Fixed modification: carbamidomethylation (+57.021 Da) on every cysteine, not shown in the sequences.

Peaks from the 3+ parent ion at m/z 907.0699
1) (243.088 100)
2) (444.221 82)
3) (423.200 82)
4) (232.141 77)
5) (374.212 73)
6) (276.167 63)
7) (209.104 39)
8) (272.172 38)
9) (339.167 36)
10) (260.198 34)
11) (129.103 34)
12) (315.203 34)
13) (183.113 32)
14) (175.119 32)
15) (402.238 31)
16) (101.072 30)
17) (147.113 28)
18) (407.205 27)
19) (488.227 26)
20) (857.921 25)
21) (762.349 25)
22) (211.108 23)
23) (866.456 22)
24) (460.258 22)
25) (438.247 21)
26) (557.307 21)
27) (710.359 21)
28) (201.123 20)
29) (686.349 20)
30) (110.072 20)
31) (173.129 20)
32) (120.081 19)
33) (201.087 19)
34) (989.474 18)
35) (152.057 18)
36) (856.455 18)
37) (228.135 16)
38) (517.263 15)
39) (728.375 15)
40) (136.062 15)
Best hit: (ac)-S(ph)VQTS(ph)PSKQVTSGIQNLNMDSPAK
Confidence: tentative, 45%
Alternative assignments: (ac)-S(ph)VQTSPSKQVTS(ph)GIQNLNMDSPAK, speculative, 15%; (ac)-S(ph)VQTSPSKQVT(ph)SGIQNLNMDSPAK, speculative, 10%; (ac)-S(ph)VQTSPS(ph)KQVTSGIQNLNMDSPAK, speculative, 10%; something unlisted, speculative, 20%
The site of the modification is ambiguous.
Precursor neutral mass: 2718.188 Da
Assigned peaks, taking the likeliest candidate: imm. Q (101.072), y1-18 (129.103), y1 (147.113), y2-17 (201.123), b2-98 (211.108), y3 (315.203), b3-98 (339.167), y4 (402.238), y5 (517.263), y7 (762.349), y9 (989.474)

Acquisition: The analysed material came from Neurospora crassa. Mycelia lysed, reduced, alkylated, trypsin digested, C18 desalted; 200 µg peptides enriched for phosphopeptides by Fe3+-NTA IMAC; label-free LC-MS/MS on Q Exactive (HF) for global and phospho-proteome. Conditions of this sample: strain: FGSC 2489; genotype: wild type; medium: Vogel's salts, pre-grown on 2% sucrose; treatment: D-xylose; dose: 2 mM; time: 2 minute; extract: IMAC phosphopeptide enrichment. Digestion: trypsin.